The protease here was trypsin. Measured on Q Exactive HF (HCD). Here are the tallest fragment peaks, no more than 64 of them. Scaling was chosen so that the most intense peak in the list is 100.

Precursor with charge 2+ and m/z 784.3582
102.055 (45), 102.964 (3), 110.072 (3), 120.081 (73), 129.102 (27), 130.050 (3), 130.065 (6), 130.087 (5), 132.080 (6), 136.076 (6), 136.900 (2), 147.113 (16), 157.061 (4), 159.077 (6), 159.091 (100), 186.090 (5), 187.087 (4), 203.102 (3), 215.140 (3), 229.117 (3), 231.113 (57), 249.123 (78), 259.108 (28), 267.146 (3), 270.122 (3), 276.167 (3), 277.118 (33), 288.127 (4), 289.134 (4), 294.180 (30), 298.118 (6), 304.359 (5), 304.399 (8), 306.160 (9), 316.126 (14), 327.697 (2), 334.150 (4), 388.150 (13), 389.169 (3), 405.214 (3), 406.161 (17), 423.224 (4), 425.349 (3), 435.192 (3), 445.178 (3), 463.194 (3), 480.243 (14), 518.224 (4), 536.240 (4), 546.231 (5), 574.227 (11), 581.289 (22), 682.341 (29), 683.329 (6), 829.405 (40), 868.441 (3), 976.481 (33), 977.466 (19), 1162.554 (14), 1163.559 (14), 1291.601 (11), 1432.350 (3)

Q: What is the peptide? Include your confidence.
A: EFEWFFTTGEFK
Est. probability: 0.99

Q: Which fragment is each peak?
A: a1 = 102.055 | F immonium = 120.081 | y1-H2O = 129.102 | y1-NH3 = 130.087 | y1 = 147.113 | internal TG = 159.077 | W immonium = 159.091 | internal TT = 203.102 | a2 = 249.123 | b2-H2O = 259.108 | b2 = 277.118 | y2 = 294.180 | internal EW-H2O = 298.118 | internal EW = 316.126 | b3-H2O = 388.150 | internal TTGE = 389.169 | y3-H2O = 405.214 | b3 = 406.161 | y3 = 423.224 | internal FEW = 463.194 | y4 = 480.243 | b4-H2O = 574.227 | y5 = 581.289 | y6 = 682.341 | y7 = 829.405 | y8 = 976.481 | y9 = 1162.554 | y9 M+1 = 1163.559 | y10 = 1291.601

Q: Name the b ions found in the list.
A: b2 and b3.

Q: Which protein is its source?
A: Uncharacterized protein (PCOR1329_LOCUS72096, A0ABN9X308, Prorocentrum cordatum), residues 93 to 104.

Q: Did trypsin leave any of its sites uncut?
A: The peptide contains none.

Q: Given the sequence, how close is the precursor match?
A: The calculated m/z is 784.3588, so the error is -0.8 ppm.